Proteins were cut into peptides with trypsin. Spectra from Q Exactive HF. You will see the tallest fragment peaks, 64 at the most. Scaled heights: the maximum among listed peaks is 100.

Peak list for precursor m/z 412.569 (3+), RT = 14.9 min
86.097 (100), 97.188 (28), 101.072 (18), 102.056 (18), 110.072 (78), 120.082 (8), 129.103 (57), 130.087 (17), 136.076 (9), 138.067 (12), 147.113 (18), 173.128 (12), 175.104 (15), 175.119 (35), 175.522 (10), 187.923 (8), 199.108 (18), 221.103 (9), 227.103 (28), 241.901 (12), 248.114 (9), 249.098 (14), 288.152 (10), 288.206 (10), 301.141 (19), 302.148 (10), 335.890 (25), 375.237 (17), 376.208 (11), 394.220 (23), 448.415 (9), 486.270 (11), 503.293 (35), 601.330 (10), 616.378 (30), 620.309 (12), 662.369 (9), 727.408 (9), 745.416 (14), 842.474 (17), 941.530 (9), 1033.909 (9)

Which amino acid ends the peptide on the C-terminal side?
Arginine, written R.

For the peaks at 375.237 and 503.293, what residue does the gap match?
The gap amounts to 128.056; the matching residue is glutamine (Q) at residue mass 128.059.

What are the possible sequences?
KQHPELQSLR
Confidence: 99%

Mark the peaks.
imm. L/I	86.097
imm. Q	101.072
imm. E	102.056
imm. H	110.072
y1	175.119
PE-CO internal	199.108
PE internal	227.103
y2	288.206
b5-NH3^2	302.148
y3	375.237
b3-H2O	376.208
b3	394.220
y4-NH3	486.270
y4	503.293
y5	616.378
b5	620.309
y6-H2O	727.408
y6	745.416
y7	842.474

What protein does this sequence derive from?
GB1/RHD3-type G domain-containing protein (HERILL_LOCUS7664, A0A7R8YTA8, Hermetia illucens), residues 220 to 229.

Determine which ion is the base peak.
m/z 86.097 corresponds to imm. L/I, i.e. the immonium ion of leucine or isoleucine.

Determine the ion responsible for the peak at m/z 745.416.
At m/z 745.416 the ion is y6, which denotes the last 6 residues (ELQSLR), charge 1+.

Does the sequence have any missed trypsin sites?
The count is 1, after K1.